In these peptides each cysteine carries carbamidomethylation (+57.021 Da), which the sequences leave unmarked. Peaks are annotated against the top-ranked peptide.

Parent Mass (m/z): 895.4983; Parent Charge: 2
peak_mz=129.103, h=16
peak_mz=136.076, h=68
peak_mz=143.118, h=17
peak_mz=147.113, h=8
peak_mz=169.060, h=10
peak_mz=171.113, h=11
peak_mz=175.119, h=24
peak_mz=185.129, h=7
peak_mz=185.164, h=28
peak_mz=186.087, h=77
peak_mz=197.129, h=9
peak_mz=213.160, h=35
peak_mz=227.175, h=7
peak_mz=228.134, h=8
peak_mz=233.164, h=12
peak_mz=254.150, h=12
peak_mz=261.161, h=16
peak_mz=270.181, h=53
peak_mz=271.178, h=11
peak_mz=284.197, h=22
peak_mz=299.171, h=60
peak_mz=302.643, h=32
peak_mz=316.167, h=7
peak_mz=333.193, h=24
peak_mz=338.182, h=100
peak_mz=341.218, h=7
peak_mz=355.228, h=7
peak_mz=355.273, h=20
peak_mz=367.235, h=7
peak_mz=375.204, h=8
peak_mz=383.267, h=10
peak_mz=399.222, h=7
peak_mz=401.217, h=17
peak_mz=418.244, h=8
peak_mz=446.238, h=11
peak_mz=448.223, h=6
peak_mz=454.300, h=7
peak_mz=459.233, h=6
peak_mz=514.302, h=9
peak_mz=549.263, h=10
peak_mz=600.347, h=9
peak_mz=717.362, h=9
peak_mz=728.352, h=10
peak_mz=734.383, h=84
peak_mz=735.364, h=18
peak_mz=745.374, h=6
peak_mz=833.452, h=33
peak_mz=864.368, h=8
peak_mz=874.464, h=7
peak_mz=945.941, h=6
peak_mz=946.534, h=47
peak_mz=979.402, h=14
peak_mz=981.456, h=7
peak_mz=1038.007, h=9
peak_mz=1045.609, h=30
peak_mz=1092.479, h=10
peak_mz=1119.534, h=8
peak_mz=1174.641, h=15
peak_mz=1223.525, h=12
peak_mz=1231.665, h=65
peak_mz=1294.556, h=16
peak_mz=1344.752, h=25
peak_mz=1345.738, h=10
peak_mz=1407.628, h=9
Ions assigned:
338.182 y2
734.383 y6
186.087 b2
136.076 immonium Y
1231.665 y11
299.171 b3
946.534 y8
833.452 y7
1045.609 y9
1344.752 y12
175.119 y1
143.118 int. LG-CO
261.161 int. LF
1174.641 y10
233.164 int. LF-CO
271.178 a3
446.238 b4
171.113 int. LG
169.060 b2-NH3
717.362 y6-NH3
514.302 y9-H2O++
197.129 int. VP
418.244 a4
228.134 int. NL
375.204 int. NLF
185.129 int. LA
399.222 int. LGEV
Candidate: ANLFLGEVLVPLADYR
How sure: confident, 99%
Could also be: none close
PTMs: none | Chemical formula: C84H132N20O23 | Share of listed intensity explained: 61% | Bond coverage: 11 of 15 | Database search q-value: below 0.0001 | Precursor neutral mass: 1788.982 Da | Residues whose order the peaks leave open: A1-N2, P11-D14
Probable co-eluting peptide: VLGILAMIDEGETDWK, charge 2, m/z 895.46; its peaks: y1 147.113, b2 213.160, b3 270.181, y2 333.193, b4 383.267, y4 549.263, y7 864.368, y8 979.402, y9 1092.479, y10 1223.525, y11 1294.556

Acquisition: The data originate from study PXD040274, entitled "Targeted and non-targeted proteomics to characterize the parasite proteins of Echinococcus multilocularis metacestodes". Sample organism: Echinococcus multilocularis. Vesicle tissue lysed in 8 M urea, reduced, alkylated, short SDS-PAGE, lane cut into five slices, in-gel trypsin digestion; nanoLC C18 40-min gradient on Q Exactive, data-dependent top-10 label-free acquisition. Conditions of this sample: material: metacestode vesicle tissue; method: nanoLC C18, Q Exactive, data-dependent label-free. Digestion enzyme: trypsin. Fragmentation by HCD.